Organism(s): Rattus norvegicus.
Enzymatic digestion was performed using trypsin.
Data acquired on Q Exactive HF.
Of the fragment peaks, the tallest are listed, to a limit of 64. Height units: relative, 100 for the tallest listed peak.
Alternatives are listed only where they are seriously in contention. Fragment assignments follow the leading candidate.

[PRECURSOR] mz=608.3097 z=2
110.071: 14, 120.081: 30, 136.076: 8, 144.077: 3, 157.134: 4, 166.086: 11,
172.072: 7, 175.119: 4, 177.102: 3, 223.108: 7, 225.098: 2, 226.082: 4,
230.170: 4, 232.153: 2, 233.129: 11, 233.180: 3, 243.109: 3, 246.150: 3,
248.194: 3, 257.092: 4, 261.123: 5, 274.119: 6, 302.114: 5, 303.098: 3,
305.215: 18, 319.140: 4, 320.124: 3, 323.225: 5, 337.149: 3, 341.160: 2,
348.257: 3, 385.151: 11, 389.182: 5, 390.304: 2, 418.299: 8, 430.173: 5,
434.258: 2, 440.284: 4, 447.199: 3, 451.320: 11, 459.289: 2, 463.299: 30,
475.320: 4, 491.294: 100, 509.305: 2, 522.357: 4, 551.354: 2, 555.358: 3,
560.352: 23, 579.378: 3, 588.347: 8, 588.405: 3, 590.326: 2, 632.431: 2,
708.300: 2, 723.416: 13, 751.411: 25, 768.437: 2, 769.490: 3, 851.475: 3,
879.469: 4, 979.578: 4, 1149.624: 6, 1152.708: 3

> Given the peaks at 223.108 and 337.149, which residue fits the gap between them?
The gap is 114.041, which matches asparagine (N), residue mass 114.043.

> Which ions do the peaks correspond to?
120.081	immonium F
136.076	immonium Y
144.077	internal-NG-CO
166.086	y1+
172.072	internal-NG
223.108	y2+
233.129	internal-PY-CO
243.109	internal-QN
261.123	internal-PY
305.215	tag ion
319.140	y3-H2O+
320.124	y3-NH3+
337.149	y3+
389.182	internal-PYQ
447.199	y4-H2O+
463.299	a1+
491.294	b1+
560.352	a2+
588.347	b2+
708.300	y6-NH3+
723.416	a3+
751.411	b3+
851.475	a4+
879.469	b4+

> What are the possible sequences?
[TMTpro]-WPYQNGF
Probability: 0.98

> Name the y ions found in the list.
y1, y2 and y3.

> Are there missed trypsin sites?
No site was missed.